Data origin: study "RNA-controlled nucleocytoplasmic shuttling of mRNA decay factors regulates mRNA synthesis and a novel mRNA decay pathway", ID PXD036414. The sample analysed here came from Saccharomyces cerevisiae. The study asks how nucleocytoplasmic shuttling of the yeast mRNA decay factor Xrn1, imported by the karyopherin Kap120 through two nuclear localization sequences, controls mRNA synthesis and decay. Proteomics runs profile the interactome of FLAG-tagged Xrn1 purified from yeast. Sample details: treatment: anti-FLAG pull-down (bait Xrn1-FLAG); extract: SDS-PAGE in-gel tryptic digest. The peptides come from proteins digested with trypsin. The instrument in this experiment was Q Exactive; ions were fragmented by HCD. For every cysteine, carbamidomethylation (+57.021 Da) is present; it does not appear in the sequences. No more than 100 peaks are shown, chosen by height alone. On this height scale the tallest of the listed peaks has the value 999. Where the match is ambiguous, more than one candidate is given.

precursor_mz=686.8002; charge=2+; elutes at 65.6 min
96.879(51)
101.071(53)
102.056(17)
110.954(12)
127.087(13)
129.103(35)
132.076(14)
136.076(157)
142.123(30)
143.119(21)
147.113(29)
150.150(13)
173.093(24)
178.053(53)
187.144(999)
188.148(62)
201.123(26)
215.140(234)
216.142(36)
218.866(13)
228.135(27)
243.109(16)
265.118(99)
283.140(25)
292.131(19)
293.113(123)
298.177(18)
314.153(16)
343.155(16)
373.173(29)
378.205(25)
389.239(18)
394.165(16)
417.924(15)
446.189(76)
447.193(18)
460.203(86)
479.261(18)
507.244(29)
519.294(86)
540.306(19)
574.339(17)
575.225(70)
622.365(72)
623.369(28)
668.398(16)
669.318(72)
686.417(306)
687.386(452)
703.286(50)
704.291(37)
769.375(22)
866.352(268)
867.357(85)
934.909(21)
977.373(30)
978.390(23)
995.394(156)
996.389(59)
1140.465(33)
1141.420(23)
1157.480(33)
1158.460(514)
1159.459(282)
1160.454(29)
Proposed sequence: TIYEYQESN(-17.03)DK (70%)
Observed mass: 1371.586 Da
Peak annotations: 101.07 [imm. Q] | 102.06 [imm. E] | 129.10 [y1-H2O] | 136.08 [imm. Y] | 147.11 [y1] | 187.14 [a2] | 188.15 [a2 isotope] | 215.14 [b2] | 216.14 [b2 isotope] | 265.12 [internal-YE-CO] | 292.13 [internal-YQ] | 293.11 [internal-YE] | 378.21 [b3] | 446.19 [y4] | 447.19 [y4 isotope] | 507.24 [b4] | 575.23 [y5] | 703.29 [y6] | 704.29 [y6 isotope] | 866.35 [y7] | 867.36 [y7 isotope] | 977.37 [y8-H2O] | 995.39 [y8] | 1141.42 [y9-NH3] | 1158.46 [y9] | 1159.46 [y9 isotope] | 1160.45 [y9 2nd isotope]